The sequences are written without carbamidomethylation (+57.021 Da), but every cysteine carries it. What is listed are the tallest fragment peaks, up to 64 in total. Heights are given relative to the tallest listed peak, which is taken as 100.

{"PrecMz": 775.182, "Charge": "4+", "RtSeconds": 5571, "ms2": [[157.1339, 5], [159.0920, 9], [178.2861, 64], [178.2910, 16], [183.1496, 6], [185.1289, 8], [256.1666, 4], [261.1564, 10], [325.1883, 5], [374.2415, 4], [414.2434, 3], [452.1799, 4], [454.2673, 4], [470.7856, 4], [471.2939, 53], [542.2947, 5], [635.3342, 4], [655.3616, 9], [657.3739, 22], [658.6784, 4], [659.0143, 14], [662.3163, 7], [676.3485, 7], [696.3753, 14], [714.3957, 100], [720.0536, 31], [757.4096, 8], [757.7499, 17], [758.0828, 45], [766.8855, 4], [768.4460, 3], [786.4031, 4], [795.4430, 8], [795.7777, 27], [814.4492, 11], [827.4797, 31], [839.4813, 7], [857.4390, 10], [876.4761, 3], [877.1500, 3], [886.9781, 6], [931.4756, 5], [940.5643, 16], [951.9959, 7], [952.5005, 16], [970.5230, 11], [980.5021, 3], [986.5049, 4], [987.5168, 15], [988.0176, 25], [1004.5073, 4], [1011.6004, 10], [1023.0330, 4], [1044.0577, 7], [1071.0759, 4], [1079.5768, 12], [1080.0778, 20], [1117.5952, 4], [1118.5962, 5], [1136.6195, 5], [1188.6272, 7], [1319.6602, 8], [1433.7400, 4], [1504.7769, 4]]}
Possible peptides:
* IAATNAISDIFAMGGKPIMAIAILGWPINK [almost certain]
Elemental formula: C143H233N35O37S2
Bonds covered: 18 of 29
Protein match: Selenide, water dikinase (selD, P66794)
Residues: 83-112
Observed mass: 3096.699 Da
Ions assigned: {"157.1339": "a2", "159.0920": "imm(W)", "185.1289": "b2", "256.1666": "b3", "261.1564": "y2", "325.1883": "int. PIN", "374.2415": "y3", "414.2434": "y7++", "454.2673": "y4-NH3", "470.7856": "y8++", "471.2939": "y4", "542.2947": "b6", "657.3739": "y5", "714.3957": "y6", "827.4797": "y7", "857.4390": "b9", "940.5643": "y8", "951.9959": "b19++", "970.5230": "b10", "987.5168": "b20++", "988.0176": "b20++ isotope", "1011.6004": "y9", "1044.0577": "b21++", "1079.5768": "b22++", "1080.0778": "b22++ isotope", "1117.5952": "b11", "1188.6272": "b12", "1319.6602": "b13"}

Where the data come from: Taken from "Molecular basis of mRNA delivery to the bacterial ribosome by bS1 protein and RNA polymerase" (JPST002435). Taxon: Escherichia coli. Sample conditions: fraction: peptide SEC fraction 6. The protease used was trypsin. Fragmentation: HCD; instrument: Orbitrap Fusion Lumos.